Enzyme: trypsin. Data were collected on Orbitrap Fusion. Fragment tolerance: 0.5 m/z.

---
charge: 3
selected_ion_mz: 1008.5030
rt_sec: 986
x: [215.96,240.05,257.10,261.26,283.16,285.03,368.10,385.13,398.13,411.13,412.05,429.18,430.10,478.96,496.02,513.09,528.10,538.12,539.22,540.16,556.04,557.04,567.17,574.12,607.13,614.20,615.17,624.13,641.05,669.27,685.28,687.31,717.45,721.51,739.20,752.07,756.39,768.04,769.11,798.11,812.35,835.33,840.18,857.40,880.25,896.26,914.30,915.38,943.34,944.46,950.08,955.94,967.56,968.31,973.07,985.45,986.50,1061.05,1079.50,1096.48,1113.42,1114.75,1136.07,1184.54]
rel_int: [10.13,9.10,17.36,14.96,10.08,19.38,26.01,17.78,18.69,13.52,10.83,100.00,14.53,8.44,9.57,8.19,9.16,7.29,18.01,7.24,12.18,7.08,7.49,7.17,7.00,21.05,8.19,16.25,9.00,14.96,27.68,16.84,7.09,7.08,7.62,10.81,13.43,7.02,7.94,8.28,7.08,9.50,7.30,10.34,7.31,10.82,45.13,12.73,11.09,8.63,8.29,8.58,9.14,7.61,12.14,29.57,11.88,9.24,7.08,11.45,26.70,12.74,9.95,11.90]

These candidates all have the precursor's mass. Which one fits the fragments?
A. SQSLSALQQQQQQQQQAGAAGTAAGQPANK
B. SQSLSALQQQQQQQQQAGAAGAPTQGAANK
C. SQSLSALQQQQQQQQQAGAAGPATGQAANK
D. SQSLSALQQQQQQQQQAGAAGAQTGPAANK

Select A (SQSLSALQQQQQQQQQAGAAGTAAGQPANK).

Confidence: firm
Peak annotations: 429.18: y4 | 614.20: y6 | 685.28: y7 | 756.39: y8 | 857.40: y9 | 914.30: y10 | 985.45: y11 | 1113.42: y13 | 1184.54: y14 | 215.96: b2 | 574.12: b6 | 687.31: b7 | 943.34: b9 | 955.94: b17^2 | 539.22: y5-18 | 285.03: b3-18 | 398.13: b4-18 | 669.27: b7-18 | 430.10: y4 isotope | 540.16: y5-18 isotope | 615.17: y6 isotope | 915.38: y10 isotope | 986.50: y11 isotope